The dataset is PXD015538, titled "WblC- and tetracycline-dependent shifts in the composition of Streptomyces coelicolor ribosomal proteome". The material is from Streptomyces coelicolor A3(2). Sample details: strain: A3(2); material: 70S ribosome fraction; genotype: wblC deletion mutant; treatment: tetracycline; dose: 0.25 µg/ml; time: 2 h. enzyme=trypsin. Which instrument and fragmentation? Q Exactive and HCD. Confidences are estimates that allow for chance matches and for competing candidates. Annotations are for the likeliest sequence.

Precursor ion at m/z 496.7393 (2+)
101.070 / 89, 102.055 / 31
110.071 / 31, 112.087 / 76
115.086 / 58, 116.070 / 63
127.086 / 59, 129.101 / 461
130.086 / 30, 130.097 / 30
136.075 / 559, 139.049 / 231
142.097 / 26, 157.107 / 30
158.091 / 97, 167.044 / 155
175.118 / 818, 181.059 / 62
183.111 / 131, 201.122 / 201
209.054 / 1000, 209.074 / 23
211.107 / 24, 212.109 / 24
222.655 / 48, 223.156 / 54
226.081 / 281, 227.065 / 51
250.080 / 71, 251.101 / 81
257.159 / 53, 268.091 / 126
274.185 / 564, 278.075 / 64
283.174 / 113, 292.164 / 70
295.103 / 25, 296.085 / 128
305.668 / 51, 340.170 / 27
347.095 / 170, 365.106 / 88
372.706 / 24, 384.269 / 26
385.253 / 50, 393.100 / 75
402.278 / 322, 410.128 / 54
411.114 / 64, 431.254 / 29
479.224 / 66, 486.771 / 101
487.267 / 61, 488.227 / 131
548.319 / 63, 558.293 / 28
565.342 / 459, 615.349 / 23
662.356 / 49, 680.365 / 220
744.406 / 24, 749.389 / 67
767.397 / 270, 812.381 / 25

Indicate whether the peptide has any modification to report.
Yes. Present: cyclisation to pyroglutamate on the N-terminus.

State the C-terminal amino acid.
Arginine, i.e. R.

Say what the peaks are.
y1 at 175.118 | y2 at 274.185 | y3 at 402.278 | y4 at 565.342 | y4^2+ at 283.174 | y5 at 680.365 | y6 at 767.397 | b2 at 226.081 | y1-H2O at 157.107 | y1-NH3 at 158.091 | y2-NH3 at 257.159 | y3-H2O at 384.269 | y3-NH3 at 385.253 | y4-NH3 at 548.319 | y5-H2O at 662.356 | y6-H2O at 749.389 | b2-NH3 at 209.054 | b3-H2O at 295.103 | b3-NH3 at 296.085 | b4-H2O at 410.128 | b4-NH3 at 411.114 | prec-NH3^2+ at 488.227 | YK internal at 292.164 | immonium Q at 101.070 | immonium R-NH3 at 112.087 | immonium Y at 136.075

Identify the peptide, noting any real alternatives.
(pyro)-QNSDYKVR
Certainty: confident
Could also be: none

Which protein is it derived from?
Small ribosomal subunit protein uS4 (rpsD, Q9KXP5), residues 43 to 50.

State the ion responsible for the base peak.
m/z 209.054 is assigned as b2-NH3, that is, the first 2 residues (QN), charge 1+ after loss of ammonia.

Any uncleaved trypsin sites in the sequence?
Yes; the enzyme missed 1, after K6.